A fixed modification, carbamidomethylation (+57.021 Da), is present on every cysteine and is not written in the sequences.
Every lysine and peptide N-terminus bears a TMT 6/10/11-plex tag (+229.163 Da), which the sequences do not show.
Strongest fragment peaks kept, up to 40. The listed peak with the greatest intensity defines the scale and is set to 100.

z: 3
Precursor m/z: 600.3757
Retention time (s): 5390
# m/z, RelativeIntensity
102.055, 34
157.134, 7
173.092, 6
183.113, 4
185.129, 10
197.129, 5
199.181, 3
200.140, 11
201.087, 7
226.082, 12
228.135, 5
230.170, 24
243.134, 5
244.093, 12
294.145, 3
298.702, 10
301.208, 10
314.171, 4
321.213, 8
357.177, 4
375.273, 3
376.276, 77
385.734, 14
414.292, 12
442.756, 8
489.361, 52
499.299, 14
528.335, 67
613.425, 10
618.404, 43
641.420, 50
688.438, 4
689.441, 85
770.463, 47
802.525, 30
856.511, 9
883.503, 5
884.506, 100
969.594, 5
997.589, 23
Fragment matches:
m/z 376.28: y1 +K
m/z 489.36: y2 +I
m/z 618.40: y3 +E
m/z 689.44: y4 +A
m/z 802.53: y5 +I
m/z 301.21: b1 +A
m/z 414.29: b2 +L
m/z 528.34: b3 +N
m/z 641.42: b4 +I
m/z 770.46: b5 +E
m/z 884.51: b6 +N
m/z 997.59: b7 +I
m/z 613.43: a4
m/z 856.51: a6
m/z 969.59: a7
m/z 157.13: internal IA-CO
m/z 173.09: internal AE-CO
m/z 185.13: internal IA
m/z 200.14: internal LN-CO
m/z 201.09: internal AE
m/z 226.08: internal EN-H2O
m/z 228.14: internal LN
m/z 243.13: internal IE
m/z 244.09: internal EN
m/z 314.17: internal IAE
m/z 357.18: internal NIE
m/z 102.06: imm E
m/z 230.17: intact tag
Match: ALNIENIIAEIK
Probability: 0.99
Competing matches: nothing close
PTMs: only the fixed ones | Monoisotopic mass: 1798.0970 Da | Intensity explained: 90% | Bonds covered: 11 of 11 | Precursor neutral mass: 1798.105 Da | Stretches of unproven order: none

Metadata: The proteins were cleaved with trypsin. Recorded with HCD fragmentation (instrument: Q Exactive).